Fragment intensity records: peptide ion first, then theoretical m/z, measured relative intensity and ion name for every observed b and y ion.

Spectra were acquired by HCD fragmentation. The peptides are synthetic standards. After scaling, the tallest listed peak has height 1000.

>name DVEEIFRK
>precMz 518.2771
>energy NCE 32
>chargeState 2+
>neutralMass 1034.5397
# Peak m/z;Height;ion
147.11;40;y1
215.10;410;b2
282.19;20;y4²⁺
303.21;70;y2
344.15;110;b3
346.71;20;y5²⁺
411.23;170;y6²⁺
450.28;280;y3
460.76;90;y7²⁺
473.19;80;b4
563.37;360;y4
586.27;10;b5
692.41;540;y5
821.45;1000;y6
889.44;20;b7

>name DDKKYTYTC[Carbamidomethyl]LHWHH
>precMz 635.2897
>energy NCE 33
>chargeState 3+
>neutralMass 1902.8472
# Peak m/z;Height;ion
156.08;1000;y1
231.06;30;b2
244.13;50;b4²⁺
293.14;80;y2
308.64;30;y4²⁺
359.16;20;b3
365.18;10;y5²⁺
445.20;20;y6²⁺
479.21;100;y3
487.25;30;b4
495.72;40;y7²⁺
577.25;30;y8²⁺
616.27;90;y4
627.78;70;y9²⁺
650.31;40;b5
709.31;70;y10²⁺
713.33;40;b11²⁺
729.36;50;y5
751.36;20;b6
773.36;60;y11²⁺
837.40;20;y12²⁺
874.90;30;b13²⁺
889.39;30;y6
990.44;30;y7

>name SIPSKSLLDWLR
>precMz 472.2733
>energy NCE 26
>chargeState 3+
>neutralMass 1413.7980
# Peak m/z;Height;ion
175.12;20;y1
201.12;130;b2
288.20;20;y2
474.28;90;y3
513.30;20;b5
515.81;100;y8²⁺
559.32;120;y9²⁺
589.31;120;y4
607.85;1000;y10²⁺
702.39;70;y5
815.48;50;y6
902.51;170;y7
1030.60;40;y8
1117.64;40;y9

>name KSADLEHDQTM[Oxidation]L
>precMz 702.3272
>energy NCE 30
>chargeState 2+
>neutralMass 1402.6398
# Peak m/z;Height;ion
216.13;148;b2
279.14;656;y2
287.17;82;b3
380.18;410;y3
402.20;361;b4
448.71;82;b8²⁺
512.74;377;b9²⁺
515.28;164;b5
563.26;721;b10²⁺
623.27;115;y5
636.78;1000;b11²⁺
644.33;262;b6
760.33;312;y6
781.38;312;b7
889.37;164;y7
896.41;475;b8
1002.46;148;y8
1024.47;443;b9
1117.48;115;y9
1125.52;361;b10
1275.55;361;y11

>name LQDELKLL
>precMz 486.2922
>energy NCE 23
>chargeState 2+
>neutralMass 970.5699
# Peak m/z;Height;ion
132.10;870;y1
242.15;700;b2
245.19;310;y2
373.28;80;y3
420.74;280;b7²⁺
429.75;210;y7²⁺
615.41;110;y5
730.43;1000;y6
840.48;370;b7
858.49;140;y7

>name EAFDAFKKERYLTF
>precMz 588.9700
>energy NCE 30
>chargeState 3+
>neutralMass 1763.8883
# Peak m/z;Height;ion
166.09;1000;y1
201.09;130;b2
267.13;300;y2
478.76;70;y7²⁺
542.81;140;y8²⁺
616.35;180;y9²⁺
651.86;490;y10²⁺
699.38;50;y5
709.38;830;y11²⁺
782.91;970;y12²⁺
800.41;110;b13²⁺
818.43;170;y13²⁺
828.43;120;y6
956.52;170;y7
1084.61;40;y8

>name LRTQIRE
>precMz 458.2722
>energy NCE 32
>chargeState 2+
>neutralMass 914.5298
# Peak m/z;Height;ion
148.06;100;y1
270.19;180;b2
304.16;100;y2
371.24;90;b3
384.75;390;b6²⁺
401.73;150;y6²⁺
417.25;90;y3
499.30;570;b4
545.30;190;y4
612.38;340;b5
646.35;1000;y5